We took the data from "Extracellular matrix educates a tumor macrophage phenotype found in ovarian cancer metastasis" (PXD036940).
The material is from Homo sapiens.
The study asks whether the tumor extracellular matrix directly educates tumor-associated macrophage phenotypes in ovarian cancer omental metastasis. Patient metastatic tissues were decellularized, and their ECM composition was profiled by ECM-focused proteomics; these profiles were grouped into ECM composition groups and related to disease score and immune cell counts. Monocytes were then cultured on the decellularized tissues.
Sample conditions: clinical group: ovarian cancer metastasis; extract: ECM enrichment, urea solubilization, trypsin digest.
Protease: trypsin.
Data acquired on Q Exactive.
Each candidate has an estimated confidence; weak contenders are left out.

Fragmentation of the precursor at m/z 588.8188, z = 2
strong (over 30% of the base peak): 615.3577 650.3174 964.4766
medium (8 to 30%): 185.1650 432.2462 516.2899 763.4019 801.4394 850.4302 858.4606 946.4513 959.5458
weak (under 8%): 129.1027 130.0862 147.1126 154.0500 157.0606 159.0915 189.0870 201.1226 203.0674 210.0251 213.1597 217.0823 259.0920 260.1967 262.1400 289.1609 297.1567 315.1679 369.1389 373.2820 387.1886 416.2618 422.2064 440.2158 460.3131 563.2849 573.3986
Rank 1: VINSLSMGIN[Deamidated]K (0.99)
Error: +0.9 ppm
Share of listed intensity explained: 54%
Cleavages seen: 8 of 10
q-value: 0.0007
Protein: Collagen alpha-6(VI) chain (COL6A6, A6NMZ7)
Protein positions: 279-289
Species: Homo sapiens
Order not shown by the fragments: V1-I2, G8-I9
Peak identities:
m/z 129.10: y1-H2O
m/z 130.09: y1-NH3
m/z 147.11: y1
m/z 185.17: a2
m/z 201.12: int(SL)
m/z 213.16: b2
m/z 262.14: y2
m/z 297.16: int(INS-H2O)
m/z 315.17: int(INS)
m/z 432.25: y4
m/z 563.28: y5
m/z 650.32: y6
m/z 763.40: y7
m/z 850.43: y8
m/z 964.48: y9